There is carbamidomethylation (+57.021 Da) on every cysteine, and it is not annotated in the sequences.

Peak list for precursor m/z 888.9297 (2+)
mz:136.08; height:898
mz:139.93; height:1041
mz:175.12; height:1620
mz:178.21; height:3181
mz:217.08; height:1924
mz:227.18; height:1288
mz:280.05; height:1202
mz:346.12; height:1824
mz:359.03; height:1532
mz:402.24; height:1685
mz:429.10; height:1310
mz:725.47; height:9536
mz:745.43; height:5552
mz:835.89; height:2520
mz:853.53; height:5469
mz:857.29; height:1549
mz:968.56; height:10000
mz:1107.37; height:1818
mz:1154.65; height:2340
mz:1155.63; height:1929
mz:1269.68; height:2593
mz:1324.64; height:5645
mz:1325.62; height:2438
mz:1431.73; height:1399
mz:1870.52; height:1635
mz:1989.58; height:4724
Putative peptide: SEEYNWDQPLIQVR
Confidence in the match: 99%
Modifications: none
Molecular formula: C79H117N21O26
Monoisotopic mass: 1775.8479 Da
Precursor error: -1.7 ppm
Matched intensity: 50%
Bond coverage: 8 of 13
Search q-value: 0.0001
Protein match: Sodium/potassium-transporting ATPase subunit beta-2-like (LOC113501293, A0A7E5WCR2)
Species: Trichoplusia ni
Peak identities: 968.56 [y8]; 725.47 [y6]; 853.53 [y7]; 1154.65 [y9]; 217.08 [b2]; 346.12 [b3]; 402.24 [y3]; 175.12 [y1]; 1431.73 [y11]; 227.18 [int LI]; 136.08 [immonium Y]

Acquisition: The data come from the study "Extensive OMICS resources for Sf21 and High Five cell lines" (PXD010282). Species in the dataset: Spodoptera frugiperda and Trichoplusia ni. Conditions of this sample: strain: High Five; material: cells; extract: tryptic peptides, high pH reversed-phase prefractionated; method: MaxQuant Andromeda peak list, HCD FTMS. Enzyme used for proteolysis: trypsin. The peak lists were processed by MaxQuant, which moves fragments of known charge to their 1+ m/z.